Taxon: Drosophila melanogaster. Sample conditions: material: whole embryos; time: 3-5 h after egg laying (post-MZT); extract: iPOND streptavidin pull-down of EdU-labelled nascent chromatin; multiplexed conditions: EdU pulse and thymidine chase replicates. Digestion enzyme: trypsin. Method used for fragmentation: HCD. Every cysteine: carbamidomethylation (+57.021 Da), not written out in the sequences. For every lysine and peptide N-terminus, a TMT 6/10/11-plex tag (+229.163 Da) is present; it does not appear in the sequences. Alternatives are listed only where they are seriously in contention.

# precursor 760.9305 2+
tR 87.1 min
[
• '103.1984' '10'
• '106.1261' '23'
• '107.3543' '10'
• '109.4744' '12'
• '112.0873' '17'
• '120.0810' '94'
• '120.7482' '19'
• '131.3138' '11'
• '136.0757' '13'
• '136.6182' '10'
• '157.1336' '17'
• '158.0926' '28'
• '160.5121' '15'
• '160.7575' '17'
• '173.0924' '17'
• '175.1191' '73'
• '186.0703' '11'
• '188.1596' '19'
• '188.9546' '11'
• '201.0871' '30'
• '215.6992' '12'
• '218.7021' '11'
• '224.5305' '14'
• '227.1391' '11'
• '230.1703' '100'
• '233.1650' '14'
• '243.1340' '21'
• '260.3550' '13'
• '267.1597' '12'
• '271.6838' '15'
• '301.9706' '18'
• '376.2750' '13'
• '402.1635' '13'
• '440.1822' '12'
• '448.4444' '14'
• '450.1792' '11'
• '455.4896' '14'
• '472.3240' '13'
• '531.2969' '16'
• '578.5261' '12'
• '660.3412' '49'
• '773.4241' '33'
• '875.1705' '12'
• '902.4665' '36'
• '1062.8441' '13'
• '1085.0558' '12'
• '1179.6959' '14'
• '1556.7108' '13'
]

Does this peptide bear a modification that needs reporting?
None to report.

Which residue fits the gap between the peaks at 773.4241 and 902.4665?
A difference of 129.0424 is observed; it matches glutamate (E), residue mass 129.0426.

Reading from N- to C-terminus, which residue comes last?
R, that is, arginine.

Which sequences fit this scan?
1. TAEELEFLALR - 99%

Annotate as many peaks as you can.
imm(R-NH3) (112.09) | imm(F) (120.08) | y1-NH3 (158.09) | y1 (175.12) | tag ion (230.17) | y4 (472.32) | b3 (531.30) | b4 (660.34) | b5 (773.42) | b6 (902.47)

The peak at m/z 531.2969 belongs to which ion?
The ion at m/z 531.2969 is b3, corresponding to the first 3 residues (TAE), charge 1+.

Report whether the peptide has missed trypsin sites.
Zero.

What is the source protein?
Transforming acidic coiled-coil protein, isoform K (tacc, A0A0B4JD97), residues 579 to 589.